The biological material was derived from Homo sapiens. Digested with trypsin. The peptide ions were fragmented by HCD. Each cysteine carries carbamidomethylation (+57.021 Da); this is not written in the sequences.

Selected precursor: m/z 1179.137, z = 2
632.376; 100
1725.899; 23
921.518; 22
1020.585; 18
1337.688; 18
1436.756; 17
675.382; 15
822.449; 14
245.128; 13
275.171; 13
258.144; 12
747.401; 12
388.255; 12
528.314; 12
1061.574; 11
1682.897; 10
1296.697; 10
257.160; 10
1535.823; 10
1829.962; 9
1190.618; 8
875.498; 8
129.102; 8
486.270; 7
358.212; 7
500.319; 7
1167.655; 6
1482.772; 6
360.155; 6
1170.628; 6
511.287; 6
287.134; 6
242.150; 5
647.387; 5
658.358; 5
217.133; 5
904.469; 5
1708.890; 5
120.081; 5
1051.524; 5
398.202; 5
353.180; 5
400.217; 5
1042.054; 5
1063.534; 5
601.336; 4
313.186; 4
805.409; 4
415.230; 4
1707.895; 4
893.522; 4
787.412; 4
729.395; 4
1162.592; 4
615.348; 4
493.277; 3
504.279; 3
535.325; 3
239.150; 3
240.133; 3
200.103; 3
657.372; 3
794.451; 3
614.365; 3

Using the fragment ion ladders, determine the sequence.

Precursor at m/z 1179.137 and 2+, hence neutral mass 2356.259 Da.

In the y series, reading runs from the C-terminus and begins at water plus a proton (19.018):
y2 275.171: +256.153 = perhaps K + Q (order unknown)
y3 388.255: +113.084 = L/I
y4 535.325: +147.070 = F
y5 632.376: +97.051 = P
y6 747.401: +115.025 = D
y7 875.498: +128.097 = K
y8 1061.574: +186.076 = W
y9 1190.618: +129.044 = E
y10 1337.688: +147.070 = F
y11 1436.756: +99.068 = V
y12 1535.823: +99.067 = V
y13 1682.897: +147.074 = F
y14 1829.962: +147.065 = F
MH+ - last y ion: 527.30 = a stretch that the mass alone does not identify

The b ladder begins at 1.007 (a proton) and is read from the N-terminus:
b ion 415.230: +414.223 = a stretch that the mass alone does not identify
b ion 528.314: +113.084 = L/I
b ion 675.382: +147.068 = F
b ion 822.449: +147.067 = F
b ion 921.518: +99.069 = V
b ion 1020.585: +99.067 = V
b ion 1167.655: +147.070 = F
b ion 1296.697: +129.042 = E
b ion 1482.772: +186.075 = W
b ion 1725.899: +243.127 = perhaps D + K, or R + S (order unknown)

Together the steps give <414.223>LFFVVFEWKDPFL<256.153>, with each open stretch written as its mass. Leu and Ile weigh the same, so both are written L.

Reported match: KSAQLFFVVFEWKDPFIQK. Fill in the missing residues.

Gap 414.223 -> KSAQ (414.223)
Gap 256.153 -> QK (256.154)
Total: 2356.262 Da calculated, 2356.259 Da from the precursor.

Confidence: 0.99
Assignments: 120.081 -> imm F, 129.102 -> y_1-H2O, 200.103 -> internal AQ, 217.133 -> internal PF-CO, 242.150 -> internal QL, 245.128 -> internal PF, 257.160 -> y_2-H2O, 258.144 -> y_2-NH3, 275.171 -> y_2, 287.134 -> internal SAQ, 313.186 -> internal AQL, 358.212 -> internal PFI, 360.155 -> internal DPF, 388.255 -> y_3, 398.202 -> b_4-NH3, 400.217 -> internal SAQL, 415.230 -> b_4, 486.270 -> internal PFIQ, 493.277 -> internal FFVV, 500.319 -> a_5, 511.287 -> b_5-NH3, 528.314 -> b_5, 535.325 -> y_4, 615.348 -> y_5-NH3, 632.376 -> y_5, 647.387 -> a_6, 657.372 -> b_6-H2O, 658.358 -> b_6-NH3, 675.382 -> b_6, 729.395 -> y_6-H2O, 747.401 -> y_6, 794.451 -> a_7, 822.449 -> b_7, 875.498 -> y_7, 893.522 -> a_8, 921.518 -> b_8, 1020.585 -> b_9, 1042.054 -> b_17^2, 1061.574 -> y_8, 1167.655 -> b_10, 1170.628 -> prec-NH3^2, 1190.618 -> y_9, 1296.697 -> b_11, 1337.688 -> y_10, 1436.756 -> y_11, 1482.772 -> b_12, 1535.823 -> y_12, 1682.897 -> y_13, 1707.895 -> b_14-H2O, 1708.890 -> b_14-H2O M+1, 1725.899 -> b_14, 1829.962 -> y_14